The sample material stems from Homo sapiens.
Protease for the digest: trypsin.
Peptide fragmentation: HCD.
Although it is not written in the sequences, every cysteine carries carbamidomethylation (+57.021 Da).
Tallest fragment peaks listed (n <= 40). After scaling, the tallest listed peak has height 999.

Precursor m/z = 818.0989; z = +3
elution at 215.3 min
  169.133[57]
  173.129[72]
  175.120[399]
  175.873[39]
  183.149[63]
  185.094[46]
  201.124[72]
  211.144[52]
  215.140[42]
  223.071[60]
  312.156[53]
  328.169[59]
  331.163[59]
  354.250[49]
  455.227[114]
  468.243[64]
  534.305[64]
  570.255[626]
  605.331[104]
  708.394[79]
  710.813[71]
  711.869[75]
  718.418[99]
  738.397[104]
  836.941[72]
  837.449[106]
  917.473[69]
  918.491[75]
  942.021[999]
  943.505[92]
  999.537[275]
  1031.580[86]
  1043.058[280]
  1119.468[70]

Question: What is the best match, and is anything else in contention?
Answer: (pyro)-QQKSDPIQEIRDLAEITTLDR
Estimated confidence: very strong

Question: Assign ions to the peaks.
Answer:
175.120: y1
605.331: y5
718.418: y6
918.491: y8
1031.580: y9
708.394: y12++
836.941: y14++
942.021: y16++
999.537: y17++
1043.058: y18++
738.397: y19+++
455.227: b4
570.255: b5
223.071: b2-NH3
183.149: internal-PI-CO
211.144: internal-PI
215.140: internal-IT
331.163: internal-KSD
837.449: y14++ isotope